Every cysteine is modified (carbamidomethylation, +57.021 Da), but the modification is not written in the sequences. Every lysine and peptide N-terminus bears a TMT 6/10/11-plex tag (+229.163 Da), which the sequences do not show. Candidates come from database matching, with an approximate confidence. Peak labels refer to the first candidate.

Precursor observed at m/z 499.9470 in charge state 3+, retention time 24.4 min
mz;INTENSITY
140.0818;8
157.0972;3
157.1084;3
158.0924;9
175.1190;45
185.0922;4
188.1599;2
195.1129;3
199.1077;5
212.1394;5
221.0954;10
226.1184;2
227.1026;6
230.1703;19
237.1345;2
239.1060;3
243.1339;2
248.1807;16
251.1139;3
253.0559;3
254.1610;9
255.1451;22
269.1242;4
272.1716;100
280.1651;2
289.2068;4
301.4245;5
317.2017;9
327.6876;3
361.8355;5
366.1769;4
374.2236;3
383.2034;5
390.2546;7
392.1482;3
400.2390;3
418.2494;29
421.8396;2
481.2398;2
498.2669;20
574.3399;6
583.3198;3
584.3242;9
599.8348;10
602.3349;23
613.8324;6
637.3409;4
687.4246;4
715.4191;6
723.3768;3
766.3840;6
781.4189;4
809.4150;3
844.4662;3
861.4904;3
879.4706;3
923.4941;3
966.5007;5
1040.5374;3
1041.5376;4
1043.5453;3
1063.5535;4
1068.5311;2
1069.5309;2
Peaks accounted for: 175.12: y1 +R | 272.17: y2 +P | 498.27: y4 +PE | 327.69: y5(2+) +R | 317.20: b1 +S | 418.25: b2 +T | 602.33: b4 +PS | 715.42: b5 +L | 844.47: b6 +E | 613.83: b9(2+) +RPE | 157.11: y1-H2O | 158.09: y1-NH3 | 254.16: y2-H2O | 255.15: y2-NH3 | 383.20: y3-H2O | 481.24: y4-NH3 | 637.34: y5-NH3 | 766.38: y6-NH3 | 879.47: y7-NH3 | 966.50: y8-NH3 | 1063.55: y9-NH3 | 400.24: b2-H2O | 584.32: b4-H2O | 289.21: a1 | 390.25: a2 | 574.34: a4 | 687.42: a5 | 157.10: int PS-CO | 185.09: int PS | 199.11: int TP | 227.10: int PE | 243.13: int LE | 583.32: int PSLER | 230.17: intact tag
Rank 1: STPSLERPEPR, very high
Modified residues: only the fixed ones
Molecular formula: C61[13C]4H109N18[15N]O21
Calculated mass: 1496.8150 Da
Explained intensity: 75%
Cleavages seen: 8 of 10
Protein: IQ motif and SEC7 domain-containing protein 1 (Iqsec1, Q8R0S2)

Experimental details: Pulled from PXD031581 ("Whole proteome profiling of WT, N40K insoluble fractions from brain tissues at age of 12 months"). The origin of the sample is Mus musculus. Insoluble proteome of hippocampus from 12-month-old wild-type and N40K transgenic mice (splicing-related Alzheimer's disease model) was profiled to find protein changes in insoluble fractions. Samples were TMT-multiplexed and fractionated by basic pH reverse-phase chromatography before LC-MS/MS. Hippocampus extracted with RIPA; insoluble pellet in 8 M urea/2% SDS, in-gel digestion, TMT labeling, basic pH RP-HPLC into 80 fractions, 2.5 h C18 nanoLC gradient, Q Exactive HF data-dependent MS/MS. Conditions of this sample: run type: fraction series; material: hippocampus; time: 12 months of age; extract: RIPA-insoluble fraction (8 M urea, 2% SDS); tmt mix: wild type and N40K transgenic; fraction: 28. The digestion used trypsin. Acquired on Q Exactive HF with HCD.